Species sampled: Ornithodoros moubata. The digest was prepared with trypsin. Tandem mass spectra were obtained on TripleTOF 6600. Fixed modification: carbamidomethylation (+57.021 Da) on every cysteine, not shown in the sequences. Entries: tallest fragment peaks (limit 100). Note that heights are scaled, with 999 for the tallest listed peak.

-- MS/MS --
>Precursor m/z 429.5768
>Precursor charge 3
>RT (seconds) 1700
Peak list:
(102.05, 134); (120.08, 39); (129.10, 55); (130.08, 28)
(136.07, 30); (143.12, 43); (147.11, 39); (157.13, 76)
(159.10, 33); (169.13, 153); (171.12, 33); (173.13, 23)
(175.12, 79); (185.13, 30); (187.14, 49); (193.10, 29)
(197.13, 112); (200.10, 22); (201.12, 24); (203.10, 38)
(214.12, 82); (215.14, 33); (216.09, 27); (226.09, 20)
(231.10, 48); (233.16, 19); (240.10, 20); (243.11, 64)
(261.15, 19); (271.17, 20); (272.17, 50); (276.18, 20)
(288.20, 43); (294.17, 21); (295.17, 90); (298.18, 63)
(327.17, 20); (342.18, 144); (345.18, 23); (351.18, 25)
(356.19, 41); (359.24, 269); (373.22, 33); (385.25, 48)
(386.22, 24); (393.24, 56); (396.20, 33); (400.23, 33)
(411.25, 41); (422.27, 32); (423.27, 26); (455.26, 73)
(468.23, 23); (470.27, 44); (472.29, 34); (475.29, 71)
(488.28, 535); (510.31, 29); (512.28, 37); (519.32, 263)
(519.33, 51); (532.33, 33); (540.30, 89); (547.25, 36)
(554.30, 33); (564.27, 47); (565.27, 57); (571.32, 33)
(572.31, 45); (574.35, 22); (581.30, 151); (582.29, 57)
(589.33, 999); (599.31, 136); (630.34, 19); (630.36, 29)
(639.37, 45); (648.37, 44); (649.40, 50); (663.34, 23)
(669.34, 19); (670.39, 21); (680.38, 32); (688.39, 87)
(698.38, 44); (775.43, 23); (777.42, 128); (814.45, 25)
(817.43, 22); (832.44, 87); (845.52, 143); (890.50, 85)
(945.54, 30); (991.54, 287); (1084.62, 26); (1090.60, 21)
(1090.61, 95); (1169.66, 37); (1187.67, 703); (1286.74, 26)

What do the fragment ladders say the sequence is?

At charge 3+, a precursor m/z of 429.5768 gives a neutral mass of 1285.709 Da.

The y series goes from the C-terminus, and its starting value is water plus a proton (19.018):
y1 175.12: +156.10 = R
y2 288.20: +113.08 = L/I
y3 359.24: +71.04 = A
y4 488.28: +129.04 = E
y5 589.33: +101.05 = T
y6 688.39: +99.06 = V
y7 775.43: +87.04 = S
y8 832.44: +57.01 = G
y9 945.54: +113.10 = L/I
Difference between MH+ and the last y ion: 341.18 = an unread stretch

Starting from a proton (1.007), the b series reads from the N-terminus:
b2 214.12: +213.11 = a gap that fits G + R, or N + V (order open)
b3 342.18: +128.06 = Q
b4 455.26: +113.08 = L/I
b5 512.28: +57.02 = G
b6 599.31: +87.03 = S
b7 698.38: +99.07 = V

These steps get as far as [gap 213.11]QLGSVTEALR, leaving the gaps open. L is written for L/I.

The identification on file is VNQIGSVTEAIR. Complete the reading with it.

Gap 213.11 -> VN (213.111)
Total: 1285.699 Da calculated, 1285.709 Da from the precursor.

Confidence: very strong, 99%
Identified fragments: 102.05: imm. E; 143.12: IG-CO internal; 157.13: AI-CO internal; 171.12: IG internal; 173.13: VT-CO internal; 175.12: y1; 185.13: AI internal; 201.12: VT internal; 203.10: TE-CO internal; 214.12: b2; 231.10: TE internal; 243.11: NQ internal; 271.17: y2-NH3; 288.20: y2; 295.17: y5(2+); 342.18: b3; 356.19: NQI internal; 359.24: y3; 455.26: b4; 470.27: y4-H2O; 488.28: y4; 512.28: b5; 571.32: y5-H2O; 572.31: y5-NH3; 581.30: b6-H2O; 582.29: b6-NH3; 589.33: y5; 599.31: b6; 670.39: y6-H2O; 680.38: b7-H2O; 688.39: y6; 698.38: b7; 775.43: y7; 814.45: y8-H2O; 832.44: y8; 945.54: y9; 1169.66: y11-H2O; 1187.67: y11